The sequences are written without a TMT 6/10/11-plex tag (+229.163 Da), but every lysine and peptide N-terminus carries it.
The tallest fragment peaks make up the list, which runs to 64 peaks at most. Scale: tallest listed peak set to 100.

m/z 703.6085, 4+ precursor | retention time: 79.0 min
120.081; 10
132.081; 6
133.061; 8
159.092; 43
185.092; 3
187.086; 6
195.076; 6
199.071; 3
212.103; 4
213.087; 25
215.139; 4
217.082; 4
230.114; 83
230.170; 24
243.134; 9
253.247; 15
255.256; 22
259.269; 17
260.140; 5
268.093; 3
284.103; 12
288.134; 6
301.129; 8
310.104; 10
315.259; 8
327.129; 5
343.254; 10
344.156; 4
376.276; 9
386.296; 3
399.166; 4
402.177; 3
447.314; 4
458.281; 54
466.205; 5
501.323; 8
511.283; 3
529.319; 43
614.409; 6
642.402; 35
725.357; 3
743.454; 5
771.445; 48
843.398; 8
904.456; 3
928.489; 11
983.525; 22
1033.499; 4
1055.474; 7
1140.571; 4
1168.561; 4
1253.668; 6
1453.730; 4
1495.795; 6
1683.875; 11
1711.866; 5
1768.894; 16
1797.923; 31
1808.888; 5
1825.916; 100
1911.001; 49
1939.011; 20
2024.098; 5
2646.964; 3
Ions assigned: y1 = 133.06, y2 = 230.11, y3 = 344.16, b1 = 343.25, b2 = 458.28, b3 = 529.32, b4 = 642.40, b5 = 771.45, b7 = 983.53, b9 = 1253.67, b11 = 1495.80, b13 = 1711.87, b14 = 1768.89, b15 = 1825.92, b16 = 1939.01, y2-H2O = 212.10, y2-NH3 = 213.09, y3-NH3 = 327.13, y21-H2O++ = 1168.56, b15-NH3 = 1808.89, b15-H2O++ = 904.46, a1 = 315.26, a3 = 501.32, a4 = 614.41, a5 = 743.45, a13 = 1683.88, a15 = 1797.92, a16 = 1911.00, internal ES-H2O = 199.07, internal LE-CO = 215.14, internal ES = 217.08, internal LE = 243.13, internal TW-CO = 260.14, internal TW = 288.13, internal WN = 301.13, internal TWN = 402.18, internal PDNRIE = 725.36, immonium W = 159.09, whole tag = 230.17
Assignment: LDALEPDNRIESEGGLIETWNPN
Conf.: very high
Could also be: none found
Modified residues: only the fixed ones
Formula: C119[13C]4H192N31[15N]O43
Theoretical neutral mass: 2810.3926 Da
Backbone bonds with an ion: 15 of 22
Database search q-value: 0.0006
Specificity: one end was not made by the enzyme

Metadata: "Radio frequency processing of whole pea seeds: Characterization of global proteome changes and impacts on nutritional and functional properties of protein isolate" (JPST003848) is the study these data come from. Sample species: Lathyrus oleraceus subsp. oleraceus. Recorded for this sample: material: seed protein isolate. Cleavage enzyme: trypsin. Tandem mass spectra were obtained on Q Exactive.